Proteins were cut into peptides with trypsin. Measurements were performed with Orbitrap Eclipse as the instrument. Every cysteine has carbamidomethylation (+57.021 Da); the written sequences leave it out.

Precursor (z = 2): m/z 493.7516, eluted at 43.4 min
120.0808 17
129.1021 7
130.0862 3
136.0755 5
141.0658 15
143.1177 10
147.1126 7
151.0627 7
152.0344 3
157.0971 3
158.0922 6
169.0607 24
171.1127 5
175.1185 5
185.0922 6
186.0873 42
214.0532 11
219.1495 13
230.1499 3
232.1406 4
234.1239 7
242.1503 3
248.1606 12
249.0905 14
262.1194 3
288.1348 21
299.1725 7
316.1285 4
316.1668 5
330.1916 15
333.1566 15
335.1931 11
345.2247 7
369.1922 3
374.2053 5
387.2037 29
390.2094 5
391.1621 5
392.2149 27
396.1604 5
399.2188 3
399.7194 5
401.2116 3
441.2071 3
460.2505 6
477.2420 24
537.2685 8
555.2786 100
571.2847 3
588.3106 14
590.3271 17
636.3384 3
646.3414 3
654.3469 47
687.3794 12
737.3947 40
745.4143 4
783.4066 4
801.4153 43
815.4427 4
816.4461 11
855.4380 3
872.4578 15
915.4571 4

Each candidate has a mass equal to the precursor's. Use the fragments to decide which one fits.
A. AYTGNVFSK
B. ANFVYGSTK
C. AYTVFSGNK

B, that is, ANFVYGSTK. Count of matched b and y ions: 2 for A, 11 for B and 2 for C.

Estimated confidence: secure, 99%
Matched peaks:
147.1126,y1
248.1606,y2
335.1931,y3
392.2149,y4
555.2786,y5
654.3469,y6
801.4153,y7
401.2116,y7(2+)
915.4571,y8
186.0873,b2
333.1566,b3
129.1021,y1-H2O
130.0862,y1-NH3
230.1499,y2-H2O
374.2053,y4-H2O
537.2685,y5-H2O
636.3384,y6-H2O
783.4066,y7-H2O
169.0607,b2-NH3
316.1285,b3-NH3
158.0922,a2
234.1239,internal NF-CO
262.1194,internal NF
120.0808,immonium F
136.0755,immonium Y
Likely interfering peptide: IGQVQDIGR [z=2] - b2 171.1127, y1 175.1185, y2 232.1406, b3 299.1725, y3 345.2247, y4 460.2505, y5 588.3106, y6 687.3794, y7 815.4427, y8 872.4578